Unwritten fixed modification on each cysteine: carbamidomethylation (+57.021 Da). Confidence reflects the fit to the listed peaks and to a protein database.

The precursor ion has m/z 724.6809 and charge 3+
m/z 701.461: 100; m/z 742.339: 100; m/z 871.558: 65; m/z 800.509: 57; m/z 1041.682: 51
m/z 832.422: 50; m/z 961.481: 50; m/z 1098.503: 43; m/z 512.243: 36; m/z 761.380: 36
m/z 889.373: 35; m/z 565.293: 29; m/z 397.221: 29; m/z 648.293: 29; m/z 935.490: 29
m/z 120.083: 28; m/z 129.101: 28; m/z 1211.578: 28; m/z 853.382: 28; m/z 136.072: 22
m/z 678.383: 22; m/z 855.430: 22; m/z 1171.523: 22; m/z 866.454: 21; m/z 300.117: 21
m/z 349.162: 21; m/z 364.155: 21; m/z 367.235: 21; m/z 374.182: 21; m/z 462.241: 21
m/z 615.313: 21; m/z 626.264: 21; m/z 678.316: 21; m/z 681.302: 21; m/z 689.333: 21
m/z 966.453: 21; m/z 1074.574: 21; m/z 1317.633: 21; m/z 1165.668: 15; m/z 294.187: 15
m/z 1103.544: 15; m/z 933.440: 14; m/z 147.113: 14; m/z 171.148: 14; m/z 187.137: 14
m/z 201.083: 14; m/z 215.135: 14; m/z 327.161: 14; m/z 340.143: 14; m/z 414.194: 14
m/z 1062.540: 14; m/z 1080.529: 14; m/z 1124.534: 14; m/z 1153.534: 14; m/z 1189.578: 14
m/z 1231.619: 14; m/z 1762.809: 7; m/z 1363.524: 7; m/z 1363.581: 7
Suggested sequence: KAFDDAIAELDQLTEDSYK (99%)
Mods: none
Calculated mass: 2171.0270 Da
Precursor error: -2.8 ppm
Bonds covered: 11 of 18
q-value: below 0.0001
Neutral mass: 2171.021 Da
Peak assignments:
120.083,immonium F
129.101,y1-H2O
147.113,y1
462.241,b4
512.243,y4
648.293,b6
742.339,y6
761.380,b7
832.422,b8
961.481,b9
966.453,y8-NH3
1098.503,y9
1189.578,b11
1211.578,y10
1317.633,b12

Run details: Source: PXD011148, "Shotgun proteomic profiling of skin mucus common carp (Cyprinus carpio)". The biological material was derived from Cyprinus carpio. Conditions of this sample: material: skin mucus; treatment: Ichthyophthirius multifiliis exposure by cohabitation; time: 1 day post-exposure; group: exposed 1 day. The digest was prepared with trypsin. MS/MS acquired on TripleTOF 5600.